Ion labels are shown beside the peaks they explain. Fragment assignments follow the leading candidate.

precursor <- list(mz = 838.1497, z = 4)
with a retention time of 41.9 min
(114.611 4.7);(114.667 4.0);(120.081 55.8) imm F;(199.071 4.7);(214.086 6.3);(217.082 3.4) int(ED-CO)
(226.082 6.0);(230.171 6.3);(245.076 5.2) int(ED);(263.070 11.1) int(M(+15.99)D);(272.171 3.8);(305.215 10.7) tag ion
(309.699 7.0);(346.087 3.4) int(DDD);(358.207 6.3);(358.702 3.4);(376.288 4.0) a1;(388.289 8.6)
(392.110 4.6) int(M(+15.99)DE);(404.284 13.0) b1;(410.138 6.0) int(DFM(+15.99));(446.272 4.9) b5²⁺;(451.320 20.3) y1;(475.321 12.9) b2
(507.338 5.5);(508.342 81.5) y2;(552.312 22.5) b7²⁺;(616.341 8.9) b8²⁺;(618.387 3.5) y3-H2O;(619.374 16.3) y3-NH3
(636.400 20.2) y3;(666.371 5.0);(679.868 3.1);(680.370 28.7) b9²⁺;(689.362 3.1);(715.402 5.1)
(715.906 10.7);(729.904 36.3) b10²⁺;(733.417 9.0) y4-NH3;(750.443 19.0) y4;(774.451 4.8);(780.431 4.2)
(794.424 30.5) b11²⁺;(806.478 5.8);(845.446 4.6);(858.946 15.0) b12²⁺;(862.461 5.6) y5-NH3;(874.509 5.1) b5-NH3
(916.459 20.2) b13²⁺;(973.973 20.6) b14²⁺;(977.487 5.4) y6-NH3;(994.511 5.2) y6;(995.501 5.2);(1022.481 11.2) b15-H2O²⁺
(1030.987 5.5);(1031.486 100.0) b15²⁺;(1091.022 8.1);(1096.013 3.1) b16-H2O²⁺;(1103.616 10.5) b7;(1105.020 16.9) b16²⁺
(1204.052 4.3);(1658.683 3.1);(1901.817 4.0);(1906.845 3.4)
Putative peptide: (+304.21)-VAPYRPDQQVEEDDDFM(+15.99)DENQGK(+304.21)
Confidence: 99%
PTMs: a TMTpro tag on the N-terminus, oxidation on M17 and a TMTpro tag on K23
Elemental formula: C130[13C]14H219N33[15N]4O52S
Monoisotopic mass: 3348.5702 Da
Mass error: -0.1 ppm
Cleavages seen: 18 of 22
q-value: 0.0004
Taxon: Homo sapiens
Observed mass: 3348.570 Da

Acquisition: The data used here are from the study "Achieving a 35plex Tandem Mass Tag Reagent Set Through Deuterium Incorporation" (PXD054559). organism=Homo sapiens. The enzyme used for digestion was trypsin. These are HCD spectra.